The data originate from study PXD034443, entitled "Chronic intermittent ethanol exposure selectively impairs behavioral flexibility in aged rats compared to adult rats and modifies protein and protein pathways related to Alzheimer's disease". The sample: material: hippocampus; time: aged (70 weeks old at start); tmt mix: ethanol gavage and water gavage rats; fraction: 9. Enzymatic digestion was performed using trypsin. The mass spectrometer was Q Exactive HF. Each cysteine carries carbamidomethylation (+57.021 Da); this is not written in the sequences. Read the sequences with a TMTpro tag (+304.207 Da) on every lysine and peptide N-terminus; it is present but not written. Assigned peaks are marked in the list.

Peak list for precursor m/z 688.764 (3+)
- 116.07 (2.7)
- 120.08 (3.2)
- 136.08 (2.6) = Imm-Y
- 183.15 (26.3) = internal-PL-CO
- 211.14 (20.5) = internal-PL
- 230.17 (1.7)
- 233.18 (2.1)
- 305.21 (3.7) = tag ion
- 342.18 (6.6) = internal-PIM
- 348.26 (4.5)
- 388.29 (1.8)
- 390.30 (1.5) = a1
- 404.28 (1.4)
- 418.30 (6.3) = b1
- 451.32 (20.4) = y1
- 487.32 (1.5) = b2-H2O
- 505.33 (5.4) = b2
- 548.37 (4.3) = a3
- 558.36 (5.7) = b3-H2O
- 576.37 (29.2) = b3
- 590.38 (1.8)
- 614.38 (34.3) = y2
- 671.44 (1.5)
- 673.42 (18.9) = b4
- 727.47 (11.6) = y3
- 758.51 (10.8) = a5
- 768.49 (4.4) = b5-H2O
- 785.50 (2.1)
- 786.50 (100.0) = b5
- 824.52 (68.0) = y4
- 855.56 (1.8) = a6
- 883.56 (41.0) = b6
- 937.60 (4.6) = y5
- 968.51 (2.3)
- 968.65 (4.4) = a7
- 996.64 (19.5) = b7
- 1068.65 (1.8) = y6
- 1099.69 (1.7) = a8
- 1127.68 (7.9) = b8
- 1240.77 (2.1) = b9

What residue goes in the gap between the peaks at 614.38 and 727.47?
With a residue mass of 113.08, leucine or isoleucine (L/I) matches the gap of 113.09.

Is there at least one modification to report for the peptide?
No, none to report.

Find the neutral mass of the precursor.
With 1.00728 as the proton mass, (m/z − 1.00728) × 3 = 2063.270 Da.

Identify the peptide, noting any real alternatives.
1. LSAPLPIMLPLYK, probability 0.99

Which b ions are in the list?
b1, b2, b3, b4, b5, b6, b7, b8 and b9.

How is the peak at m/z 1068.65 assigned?
m/z 1068.65 is assigned as y6, that is, the last 6 residues (MLPLYK), charge 1+.

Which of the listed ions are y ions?
y1, y2, y3, y4, y5 and y6.

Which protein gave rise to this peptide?
Glycerol-3-phosphate dehydrogenase, mitochondrial (Gpd2, P35571), residues 154 to 166; number of other genes with the same peptide: 1.